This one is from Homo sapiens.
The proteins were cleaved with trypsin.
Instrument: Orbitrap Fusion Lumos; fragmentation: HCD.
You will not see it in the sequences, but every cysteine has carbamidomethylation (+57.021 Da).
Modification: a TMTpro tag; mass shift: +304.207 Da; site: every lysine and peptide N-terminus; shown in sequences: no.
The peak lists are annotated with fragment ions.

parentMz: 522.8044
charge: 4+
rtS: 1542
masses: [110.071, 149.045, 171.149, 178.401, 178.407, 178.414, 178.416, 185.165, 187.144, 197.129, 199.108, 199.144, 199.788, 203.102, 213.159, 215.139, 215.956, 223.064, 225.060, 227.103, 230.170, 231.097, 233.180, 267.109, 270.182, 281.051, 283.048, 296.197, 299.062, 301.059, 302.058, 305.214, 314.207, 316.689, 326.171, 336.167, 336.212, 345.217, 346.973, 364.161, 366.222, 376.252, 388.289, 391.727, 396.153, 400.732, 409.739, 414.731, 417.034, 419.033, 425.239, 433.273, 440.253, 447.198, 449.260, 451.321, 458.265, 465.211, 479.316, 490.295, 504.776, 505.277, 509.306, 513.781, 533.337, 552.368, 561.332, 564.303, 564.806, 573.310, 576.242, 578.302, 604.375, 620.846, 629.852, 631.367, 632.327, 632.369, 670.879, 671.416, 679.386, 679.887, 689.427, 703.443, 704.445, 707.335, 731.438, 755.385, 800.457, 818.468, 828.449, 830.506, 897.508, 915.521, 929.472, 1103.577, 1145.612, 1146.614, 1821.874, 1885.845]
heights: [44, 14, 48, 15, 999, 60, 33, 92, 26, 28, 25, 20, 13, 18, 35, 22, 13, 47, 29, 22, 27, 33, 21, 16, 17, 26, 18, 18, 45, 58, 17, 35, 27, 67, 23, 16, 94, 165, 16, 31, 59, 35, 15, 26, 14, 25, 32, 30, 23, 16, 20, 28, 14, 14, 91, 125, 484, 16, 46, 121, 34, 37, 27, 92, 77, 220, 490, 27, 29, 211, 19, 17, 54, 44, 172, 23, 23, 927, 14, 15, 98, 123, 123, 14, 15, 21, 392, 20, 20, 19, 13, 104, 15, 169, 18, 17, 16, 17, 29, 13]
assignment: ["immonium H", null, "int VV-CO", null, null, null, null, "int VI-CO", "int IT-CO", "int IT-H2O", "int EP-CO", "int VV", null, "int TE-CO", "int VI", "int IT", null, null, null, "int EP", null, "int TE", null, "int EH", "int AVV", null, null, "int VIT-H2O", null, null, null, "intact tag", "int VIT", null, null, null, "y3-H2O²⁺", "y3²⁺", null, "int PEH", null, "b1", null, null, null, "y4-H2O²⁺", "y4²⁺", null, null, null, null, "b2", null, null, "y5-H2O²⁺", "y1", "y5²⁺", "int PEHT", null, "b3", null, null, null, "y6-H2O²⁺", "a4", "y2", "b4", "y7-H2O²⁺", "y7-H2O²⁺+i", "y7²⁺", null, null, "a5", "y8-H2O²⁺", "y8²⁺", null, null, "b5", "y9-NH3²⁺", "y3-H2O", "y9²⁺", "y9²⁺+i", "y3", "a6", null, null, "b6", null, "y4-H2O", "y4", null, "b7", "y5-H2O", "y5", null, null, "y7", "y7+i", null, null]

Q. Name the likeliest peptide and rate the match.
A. AGGAAVVITEPEHTK
Confidence in the match: firm
Other possibilities: nothing close

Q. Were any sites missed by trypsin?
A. Zero missed sites.

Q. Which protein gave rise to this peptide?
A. Protein RCC2 (RCC2, Q9P258), residues 78 to 92.